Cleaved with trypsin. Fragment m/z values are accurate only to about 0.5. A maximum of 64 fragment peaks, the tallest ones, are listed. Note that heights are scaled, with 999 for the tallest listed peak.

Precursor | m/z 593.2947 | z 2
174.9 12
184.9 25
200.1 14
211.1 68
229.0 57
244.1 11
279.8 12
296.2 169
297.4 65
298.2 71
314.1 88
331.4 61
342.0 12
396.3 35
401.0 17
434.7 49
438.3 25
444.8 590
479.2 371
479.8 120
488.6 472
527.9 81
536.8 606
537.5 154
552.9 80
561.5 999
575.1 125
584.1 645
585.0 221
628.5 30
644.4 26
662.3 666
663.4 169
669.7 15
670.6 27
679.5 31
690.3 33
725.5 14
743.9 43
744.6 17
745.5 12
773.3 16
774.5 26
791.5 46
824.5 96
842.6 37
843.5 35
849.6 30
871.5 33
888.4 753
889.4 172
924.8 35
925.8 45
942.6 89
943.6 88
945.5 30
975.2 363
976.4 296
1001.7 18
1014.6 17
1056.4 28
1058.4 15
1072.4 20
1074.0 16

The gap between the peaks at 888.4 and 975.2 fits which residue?
The difference is 86.8, which corresponds to serine (S), residue mass 87.0.

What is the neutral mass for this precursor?
From (m/z − 1.00728) × 2 we get 1184.575 Da.

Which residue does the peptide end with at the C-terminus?
Lysine, i.e. K.

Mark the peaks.
y6+ (662.3); y7+ +E (791.5); y7++ (396.3); y8+ +P (888.4); y8++ (444.8); y9+ +S (975.2); y9++ (488.6); y10++ +P (536.8); b2+ +LP (211.1); b3+ +S (298.2); b9+ (942.6); y3-NH3+ (314.1); y6-H2O+ (644.4); y8-NH3+ (871.5); y10-H2O++ (527.9); b7-H2O+ (690.3); prec-H2O++ (584.1); y6+ 13C (663.4); y8+ 13C (889.4)

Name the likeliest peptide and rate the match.
#1 LPSPEPSM[Oxidation]SPK (prob. 99%)

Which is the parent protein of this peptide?
Centriolar coiled-coil protein of 110 kDa (CCP110, O43303), residues 364 to 374.

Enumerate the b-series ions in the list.
b2, b3 and b9.

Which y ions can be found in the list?
y6, y7, y8, y9 and y10.

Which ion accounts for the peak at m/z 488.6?
For m/z 488.6, the assignment is y9++: the last 9 residues (SPEPSMSPK), charge 2+.